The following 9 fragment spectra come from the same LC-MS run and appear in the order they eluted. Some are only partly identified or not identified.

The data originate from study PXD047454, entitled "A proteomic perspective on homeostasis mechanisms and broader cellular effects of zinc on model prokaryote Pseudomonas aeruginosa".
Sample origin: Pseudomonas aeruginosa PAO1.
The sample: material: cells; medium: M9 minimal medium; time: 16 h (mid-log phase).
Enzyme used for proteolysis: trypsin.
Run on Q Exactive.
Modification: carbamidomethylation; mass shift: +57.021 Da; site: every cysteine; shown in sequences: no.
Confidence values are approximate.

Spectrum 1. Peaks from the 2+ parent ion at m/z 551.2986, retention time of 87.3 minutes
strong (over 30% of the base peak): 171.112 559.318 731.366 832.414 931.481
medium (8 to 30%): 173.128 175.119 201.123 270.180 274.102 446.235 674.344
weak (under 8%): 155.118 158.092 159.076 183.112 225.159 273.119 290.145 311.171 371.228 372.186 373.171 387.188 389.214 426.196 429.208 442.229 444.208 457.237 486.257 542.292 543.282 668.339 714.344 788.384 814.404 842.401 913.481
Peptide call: GIVTGDLGVDR
Confidence in the match: very high
Chemical formula: C46H80N14O17
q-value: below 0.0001
From protein: Electron transfer flavoprotein-ubiquinone oxidoreductase (PA2953, Q9HZP5)
Measured neutral mass: 1100.583 Da
Annotated peaks:
  158.092 y1-17
  159.076 internal-TG
  171.112 b2
  173.128 internal-VT-28
  175.119 y1
  183.112 internal-VT-18
  201.123 internal-VT
  270.180 b3
  273.119 y2-17
  274.102 internal-TGD
  290.145 y2
  371.228 b4
  372.186 y3-17
  373.171 internal-VTGD
  387.188 internal-TGDL
  389.214 y3
  429.208 y4-17
  446.235 y4
  457.237 y9-18^2
  542.292 parent-18^2
  559.318 y5
  674.344 y6
  714.344 y7-17
  731.366 y7
  814.404 y8-18
  832.414 y8
  931.481 y9

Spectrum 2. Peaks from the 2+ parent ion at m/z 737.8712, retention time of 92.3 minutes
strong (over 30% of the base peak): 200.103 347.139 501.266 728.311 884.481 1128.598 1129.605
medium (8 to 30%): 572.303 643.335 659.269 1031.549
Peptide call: AQM(ox)PFGAIAAPAGEK
Confidence in the match: very high
Chemical formula: C65H103N17O20S
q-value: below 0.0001
From protein: Nitroreductase domain-containing protein (PA2575, Q9I0R1)
Measured neutral mass: 1473.728 Da
Annotated peaks:
  200.103 b2
  347.139 b3
  501.266 y5
  572.303 y6
  643.335 y7
  884.481 y10
  1031.549 y11
  1128.598 y12

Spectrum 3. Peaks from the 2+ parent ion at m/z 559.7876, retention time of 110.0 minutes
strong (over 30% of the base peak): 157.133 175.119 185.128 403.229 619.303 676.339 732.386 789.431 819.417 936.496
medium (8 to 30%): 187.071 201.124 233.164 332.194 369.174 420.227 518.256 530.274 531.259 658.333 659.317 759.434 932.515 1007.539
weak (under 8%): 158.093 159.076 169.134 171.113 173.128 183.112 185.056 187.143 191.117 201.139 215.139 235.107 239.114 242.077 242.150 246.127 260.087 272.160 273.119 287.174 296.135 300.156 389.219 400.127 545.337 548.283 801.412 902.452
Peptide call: ADISLTDLDR
Confidence in the match: very high
Chemical formula: C46H79N13O19
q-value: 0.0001
From protein: YaeQ family protein (PA3726, Q9HXR6)
Measured neutral mass: 1117.561 Da
Annotated peaks:
  158.093 y1-17
  159.076 a2
  173.128 internal-IS-28
  175.119 y1
  183.112 internal-IS-18
  187.071 b2
  187.143 internal-LT-28
  201.124 internal-IS
  215.139 internal-LT
  272.160 a3
  273.119 y2-17
  300.156 b3
  369.174 b4-18
  403.229 y3
  518.256 y4
  619.303 y5
  732.386 y6
  801.412 y7-18
  819.417 y7

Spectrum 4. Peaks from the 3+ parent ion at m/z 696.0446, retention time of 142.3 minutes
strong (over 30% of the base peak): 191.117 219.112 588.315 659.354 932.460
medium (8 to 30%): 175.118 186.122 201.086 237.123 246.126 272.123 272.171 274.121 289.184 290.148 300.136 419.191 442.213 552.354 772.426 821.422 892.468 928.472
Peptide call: AFAEAGKPVGLICIAPAMAAK
Confidence in the match: high
Chemical formula: C94H156N24O25S2
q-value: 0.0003
From protein: Glyoxalase (PA5245, Q9HTU9)
Measured neutral mass: 2085.112 Da
Annotated peaks:
  186.122 internal-GK
  191.117 a2
  201.086 internal-AE
  219.112 b2
  246.126 internal-IC-28
  272.123 internal-AEA
  274.121 internal-IC
  289.184 y3
  290.148 b3
  300.136 internal-PAM
  419.191 b4
  588.315 y6
  659.354 y7
  772.426 y8
  928.472 b10
  932.460 y9

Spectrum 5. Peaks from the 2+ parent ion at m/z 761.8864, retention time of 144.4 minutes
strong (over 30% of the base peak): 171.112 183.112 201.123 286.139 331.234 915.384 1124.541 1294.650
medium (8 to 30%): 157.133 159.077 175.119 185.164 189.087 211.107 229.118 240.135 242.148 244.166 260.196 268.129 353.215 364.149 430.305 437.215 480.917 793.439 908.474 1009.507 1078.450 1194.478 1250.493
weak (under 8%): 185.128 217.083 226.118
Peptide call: EVGLDTDSFEVALK
Confidence in the match: very high
Chemical formula: C67H107N15O25
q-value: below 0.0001
From protein: Type IV pilus ATPase PilU (pilU, G3XCX3)
Measured neutral mass: 1521.758 Da
Annotated peaks:
  157.133 internal-AL-28
  171.112 internal-GL
  185.128 internal-AL
  189.087 internal-DT-28
  201.123 a2
  211.107 b2-18
  217.083 internal-DT
  229.118 b2
  260.196 y2
  268.129 b3-18
  286.139 b3
  331.234 y3
  364.149 internal-SFE
  430.305 y4
  793.439 y7
  908.474 y8
  1009.507 y9
  1124.541 y10
  1294.650 y12
Looks chimeric with: TGIGDYSFEDFDR, charge 2, m/z 761.33; its peaks: b2 159.077, y1 175.119, y3 437.215, y7 915.384, y8 1078.450, y10 1250.493

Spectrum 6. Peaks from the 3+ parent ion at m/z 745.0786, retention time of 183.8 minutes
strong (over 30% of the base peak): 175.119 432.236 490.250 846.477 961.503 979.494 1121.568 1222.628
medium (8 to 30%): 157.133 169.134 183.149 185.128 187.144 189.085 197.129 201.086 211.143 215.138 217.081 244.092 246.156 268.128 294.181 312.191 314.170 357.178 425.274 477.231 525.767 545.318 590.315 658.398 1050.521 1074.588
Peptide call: STPLTLIATITAAPGHAEALER
Confidence in the match: high
Chemical formula: C98H165N27O32
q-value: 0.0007
From protein: ABM domain-containing protein (PA3566, Q9HY51)
Measured neutral mass: 2232.214 Da
Annotated peaks:
  175.119 y1
  183.149 internal-PL-28
  187.144 internal-LT-28
  189.085 b2
  197.129 internal-LT-18
  201.086 internal-AE
  211.143 internal-PL
  215.138 internal-LT
  268.128 b3-18
  294.181 internal-TPL-18
  312.191 internal-TPL
  425.274 internal-PLTL
  490.250 y9^2
  525.767 y10^2
  979.494 y9
  1050.521 y10
  1121.568 y11
  1222.628 y12
Looks chimeric with: IAEYLGADQEALDTSLLWAR, charge 3, m/z 745.71; its peaks: b2 185.128, y2 246.156, b3 314.170, y3 432.236, b4 477.231, y4 545.318, b5 590.315, y5 658.398, y7 846.477, y8 961.503, y9 1074.588

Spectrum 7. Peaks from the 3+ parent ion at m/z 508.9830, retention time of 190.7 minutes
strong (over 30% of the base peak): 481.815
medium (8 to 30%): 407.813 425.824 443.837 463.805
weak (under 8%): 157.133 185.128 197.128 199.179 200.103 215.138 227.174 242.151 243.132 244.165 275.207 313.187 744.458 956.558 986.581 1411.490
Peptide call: LAQLLELLNELKK
Confidence in the match: high
Chemical formula: C70H125N17O20
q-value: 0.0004
From protein: Probable transcriptional regulator (PA4135, Q9HWP6)
Measured neutral mass: 1523.927 Da
Annotated peaks:
  157.133 a2
  185.128 b2
  275.207 y2
  313.187 b3
  744.458 y6
  986.581 y8

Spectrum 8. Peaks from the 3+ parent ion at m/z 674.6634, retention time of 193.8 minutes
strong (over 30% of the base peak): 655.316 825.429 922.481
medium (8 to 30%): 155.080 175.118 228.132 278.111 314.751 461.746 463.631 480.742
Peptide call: YDYNFAGVGIPGLTFMTR
Confidence in the match: low
Measured neutral mass: 2020.968 Da
Annotated peaks:
  155.080 internal-PG
  175.118 y1
  278.111 internal-YN
  461.746 y8^2
  655.316 y5
  825.429 y7
  922.481 y8

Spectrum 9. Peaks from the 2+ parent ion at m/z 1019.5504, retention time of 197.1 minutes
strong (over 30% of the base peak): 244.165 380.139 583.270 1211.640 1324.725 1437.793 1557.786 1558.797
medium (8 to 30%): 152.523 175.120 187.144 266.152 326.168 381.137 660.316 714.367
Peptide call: DPSSTLLIAELFHEAGLPK
Confidence in the match: low
Measured neutral mass: 2037.086 Da
Annotated peaks:
  244.165 y2
  583.270 b6-18
  714.367 b7
  1211.640 y11
  1324.725 y12